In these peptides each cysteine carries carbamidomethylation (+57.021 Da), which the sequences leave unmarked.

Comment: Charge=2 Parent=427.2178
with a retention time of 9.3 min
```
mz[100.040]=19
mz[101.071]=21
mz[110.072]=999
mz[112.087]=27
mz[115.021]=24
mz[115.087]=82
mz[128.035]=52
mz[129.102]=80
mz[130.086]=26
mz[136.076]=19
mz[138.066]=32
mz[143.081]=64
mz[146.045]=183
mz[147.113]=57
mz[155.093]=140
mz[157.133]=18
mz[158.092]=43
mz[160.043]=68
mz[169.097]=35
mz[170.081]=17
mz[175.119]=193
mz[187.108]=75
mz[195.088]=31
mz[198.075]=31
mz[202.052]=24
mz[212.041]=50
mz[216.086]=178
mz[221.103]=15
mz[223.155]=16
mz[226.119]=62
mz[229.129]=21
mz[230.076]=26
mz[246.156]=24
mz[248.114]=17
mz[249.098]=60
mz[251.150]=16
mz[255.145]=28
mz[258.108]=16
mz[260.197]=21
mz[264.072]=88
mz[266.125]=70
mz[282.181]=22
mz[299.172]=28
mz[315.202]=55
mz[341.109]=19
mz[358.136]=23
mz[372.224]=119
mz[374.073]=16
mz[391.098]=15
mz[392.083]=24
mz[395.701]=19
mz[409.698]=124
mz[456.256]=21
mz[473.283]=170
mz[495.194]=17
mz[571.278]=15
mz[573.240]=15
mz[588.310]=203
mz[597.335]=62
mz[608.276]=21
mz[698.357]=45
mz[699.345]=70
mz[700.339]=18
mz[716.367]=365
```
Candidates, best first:
1. HQDNLAR: very high
Mods: none | Molecular formula: C34H56N14O12 | Intensity explained: 54% | Backbone bonds with an ion: 6 of 6 | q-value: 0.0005 | Order taken from the database: none
Annotated peaks: 175.119 [y1] | 246.156 [y2] | 473.283 [y4] | 588.310 [y5] | 716.367 [y6] | 266.125 [b2] | 495.194 [b4] | 608.276 [b5] | 158.092 [y1-NH3] | 229.129 [y2-NH3] | 456.256 [y4-NH3] | 571.278 [y5-NH3] | 698.357 [y6-H2O] | 699.345 [y6-NH3] | 248.114 [b2-H2O] | 249.098 [b2-NH3] | 230.076 [internal DN] | 299.172 [internal NLA] | 358.136 [internal QDN] | 101.071 [Q immonium] | 110.072 [H immonium] | 112.087 [R-NH3 immonium]

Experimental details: Proteolysis: trypsin. Measured on Q Exactive.